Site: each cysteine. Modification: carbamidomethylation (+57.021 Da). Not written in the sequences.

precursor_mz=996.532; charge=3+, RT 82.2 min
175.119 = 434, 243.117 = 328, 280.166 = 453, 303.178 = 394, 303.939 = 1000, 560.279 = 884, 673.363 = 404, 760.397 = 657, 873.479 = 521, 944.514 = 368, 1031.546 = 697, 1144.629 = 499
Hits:
1. SSM(ox)SPTANVLLSPLSVATALSALSLGAEQR (prob. 90%)
Chemical formula: C127H219N35O45S; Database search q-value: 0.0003; Neutral mass: 2986.574 Da
Fragment annotation:
560.279,y5
1031.546,y10
760.397,y7
873.479,y8
1144.629,y11
175.119,y1
673.363,y6
303.178,y2
944.514,y9

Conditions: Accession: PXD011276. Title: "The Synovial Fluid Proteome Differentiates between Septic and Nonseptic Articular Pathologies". This sample is of Equus caballus origin. Digestion of the proteins employed trypsin. Recorded on Q Exactive.